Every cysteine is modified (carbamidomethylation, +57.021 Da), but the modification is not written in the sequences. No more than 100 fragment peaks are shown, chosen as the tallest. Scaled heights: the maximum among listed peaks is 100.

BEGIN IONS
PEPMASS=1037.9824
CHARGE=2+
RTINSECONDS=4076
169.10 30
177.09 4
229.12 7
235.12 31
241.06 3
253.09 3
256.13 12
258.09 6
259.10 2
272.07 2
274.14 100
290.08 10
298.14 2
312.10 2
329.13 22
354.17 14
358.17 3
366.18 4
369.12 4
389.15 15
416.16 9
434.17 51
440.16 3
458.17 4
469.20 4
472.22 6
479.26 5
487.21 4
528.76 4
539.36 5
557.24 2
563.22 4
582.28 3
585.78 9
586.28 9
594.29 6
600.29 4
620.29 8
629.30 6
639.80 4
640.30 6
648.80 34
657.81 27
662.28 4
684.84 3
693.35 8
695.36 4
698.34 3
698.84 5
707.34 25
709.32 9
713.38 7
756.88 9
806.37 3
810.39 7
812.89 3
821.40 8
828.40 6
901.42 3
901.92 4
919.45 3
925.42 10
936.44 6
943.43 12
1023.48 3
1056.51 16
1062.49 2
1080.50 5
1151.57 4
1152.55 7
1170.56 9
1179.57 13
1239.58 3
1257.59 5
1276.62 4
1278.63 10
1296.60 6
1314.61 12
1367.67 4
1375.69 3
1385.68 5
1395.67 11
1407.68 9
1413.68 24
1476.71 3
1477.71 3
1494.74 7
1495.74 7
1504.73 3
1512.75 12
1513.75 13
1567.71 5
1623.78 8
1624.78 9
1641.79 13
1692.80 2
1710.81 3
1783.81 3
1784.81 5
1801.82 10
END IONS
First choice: HPHDIIDDINSGVVECPAS (confident)
Mods: only the fixed ones
Elemental formula: C87H135N25O32S
Calculated monoisotopic mass: 2073.9426 Da
Share of listed intensity explained: 83%
Bonds covered: 15 of 18
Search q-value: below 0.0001
Order taken from the database: H1-P2, H3-D4, A18-S19
Peak annotations:
int PA	169.10
y2	177.09
int DI	229.12
b2	235.12
int HD	253.09
y3-H2O	256.13
int CP	258.09
int NSG	259.10
int EC-H2O	272.07
y3	274.14
int EC	290.08
int CPA	329.13
b3-H2O	354.17
int NSGV	358.17
int HDI	366.18
int VEC	389.15
y4-H2O	416.16
y4	434.17
int ECPA	458.17
b4-H2O	469.20
int HDII	479.26
b4	487.21
b9²⁺	528.76
y5	563.22
b5-H2O	582.28
b10²⁺	585.78
b10²⁺ M+1	586.28
b5	600.29
b11-H2O²⁺	620.29
b11²⁺	629.30
b12-H2O²⁺	648.80
b12²⁺	657.81
y6	662.28
b6-H2O	695.36
b13-H2O²⁺	698.34
b13-NH3²⁺	698.84
b13²⁺	707.34
b6	713.38
b14²⁺	756.88
b7-H2O	810.39
b15-NH3²⁺	812.89
b15²⁺	821.40
b7	828.40
b16²⁺	901.42
b16²⁺ M+1	901.92
b8-H2O	925.42
b8	943.43
b9	1056.51
b10-H2O	1152.55
b10	1170.56
b11-H2O	1239.58
b11	1257.59
b12-H2O	1296.60
b12	1314.61
a13	1385.68
b13-H2O	1395.67
b13	1413.68
b14-H2O	1494.74
b14-H2O M+1	1495.74
b14	1512.75
b14 M+1	1513.75
b15-H2O	1623.78
b15-H2O M+1	1624.78
b15	1641.79
b16-H2O	1783.81
b16-NH3	1784.81
b16	1801.82

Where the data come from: Sample origin: Cricetulus griseus. Experimental condition: strain: CHO-K1GS (non-antibody producing); material: cell pellet; medium: CD FortiCHO with 4 mM L-glutamine; treatment: cycloheximide before harvest; dose: 100 µg/ml for 5 min; time: 96 h (exponential phase). Digestion was done with trypsin. Acquisition: HCD on Orbitrap Eclipse.